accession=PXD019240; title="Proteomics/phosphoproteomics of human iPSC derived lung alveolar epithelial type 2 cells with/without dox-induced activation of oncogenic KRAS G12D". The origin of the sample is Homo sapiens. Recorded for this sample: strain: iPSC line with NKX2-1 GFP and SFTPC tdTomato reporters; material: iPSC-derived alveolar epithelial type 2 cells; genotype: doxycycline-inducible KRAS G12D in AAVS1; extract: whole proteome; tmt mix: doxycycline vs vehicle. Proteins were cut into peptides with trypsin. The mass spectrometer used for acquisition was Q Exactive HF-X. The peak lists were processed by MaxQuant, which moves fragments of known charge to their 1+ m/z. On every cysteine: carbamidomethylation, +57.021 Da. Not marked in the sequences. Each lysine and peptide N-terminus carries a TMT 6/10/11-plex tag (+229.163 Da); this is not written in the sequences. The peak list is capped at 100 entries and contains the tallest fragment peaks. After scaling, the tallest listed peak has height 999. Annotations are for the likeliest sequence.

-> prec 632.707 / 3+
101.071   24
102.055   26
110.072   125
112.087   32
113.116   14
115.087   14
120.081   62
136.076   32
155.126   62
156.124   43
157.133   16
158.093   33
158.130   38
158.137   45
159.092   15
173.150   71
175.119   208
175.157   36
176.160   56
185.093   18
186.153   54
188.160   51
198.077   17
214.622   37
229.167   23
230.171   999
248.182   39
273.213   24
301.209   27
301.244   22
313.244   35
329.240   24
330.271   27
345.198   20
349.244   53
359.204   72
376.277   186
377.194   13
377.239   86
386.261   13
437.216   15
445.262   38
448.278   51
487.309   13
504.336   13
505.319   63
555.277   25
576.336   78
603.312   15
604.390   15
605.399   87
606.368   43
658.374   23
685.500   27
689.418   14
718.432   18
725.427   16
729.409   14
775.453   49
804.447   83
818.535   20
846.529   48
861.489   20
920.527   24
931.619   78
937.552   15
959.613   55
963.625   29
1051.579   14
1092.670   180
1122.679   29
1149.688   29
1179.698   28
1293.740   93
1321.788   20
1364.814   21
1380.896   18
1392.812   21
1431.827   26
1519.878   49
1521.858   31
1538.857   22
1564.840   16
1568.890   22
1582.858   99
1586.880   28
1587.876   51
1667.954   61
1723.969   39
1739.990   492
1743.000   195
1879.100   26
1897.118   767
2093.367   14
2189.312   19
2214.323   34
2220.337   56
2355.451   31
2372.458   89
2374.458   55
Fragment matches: y1 (376.277) | y2 (505.319) | y3 (606.368) | y4 (963.625) | y5 (1092.670) | y9 (1519.878) | b1 (377.239) | b2 (448.278) | b3 (576.336) | b4 (689.418) | b5 (804.447) | y2-H2O (487.309) | a1 (349.244) | imm Q (101.071) | imm E (102.055) | imm F (120.081) | intact tag (230.171)
Call: FAQIDEKTEK
Reliability: 99%
PTMs: only the fixed ones; Monoisotopic mass: 1895.0973 Da; Explained intensity: 32%; Bond coverage: 9 of 9; Measured neutral mass: 1895.099 Da